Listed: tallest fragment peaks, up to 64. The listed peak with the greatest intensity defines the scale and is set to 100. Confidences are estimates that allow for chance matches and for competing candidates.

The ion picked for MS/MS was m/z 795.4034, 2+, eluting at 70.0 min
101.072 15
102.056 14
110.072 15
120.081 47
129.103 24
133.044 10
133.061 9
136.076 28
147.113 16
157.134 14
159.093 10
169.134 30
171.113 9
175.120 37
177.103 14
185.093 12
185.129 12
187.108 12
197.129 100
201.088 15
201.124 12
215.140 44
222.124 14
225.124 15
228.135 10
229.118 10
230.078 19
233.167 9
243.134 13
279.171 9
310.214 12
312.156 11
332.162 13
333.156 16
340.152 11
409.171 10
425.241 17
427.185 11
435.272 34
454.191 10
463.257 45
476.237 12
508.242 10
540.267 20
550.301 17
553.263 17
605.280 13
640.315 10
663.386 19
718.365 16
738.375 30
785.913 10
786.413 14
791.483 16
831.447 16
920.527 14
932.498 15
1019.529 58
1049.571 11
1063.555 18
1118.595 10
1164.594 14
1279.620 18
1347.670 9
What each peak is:
1019.53 y9
215.14 a2
129.10 y1-H2O
553.26 b5-H2O
831.45 y7
718.37 y6
147.11 y1
225.12 b2-H2O
932.50 y8
102.06 a1
605.28 y5
243.13 b2
476.24 y4
340.15 b3-H2O
454.19 b4-H2O
1118.60 y10
1347.67 y12
Ranking:
1) ELDNVSTLLEEAEK [99%]
Molecular formula: C67H112N16O28; Precursor mass error: +5.7 ppm; Explained intensity: 27%; Backbone bonds with an ion: 9 of 13; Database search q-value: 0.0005; Species: Homo sapiens; Measured neutral mass: 1588.792 Da; Residues whose order the peaks leave open: E1-L2, D3-N4, E11-E13

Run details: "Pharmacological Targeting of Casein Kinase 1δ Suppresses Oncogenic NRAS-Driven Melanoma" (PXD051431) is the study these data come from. The sample was obtained from Homo sapiens. Proteins were subjected to digestion with trypsin. The measurements used Q Exactive as the mass spectrometer and HCD for fragmentation.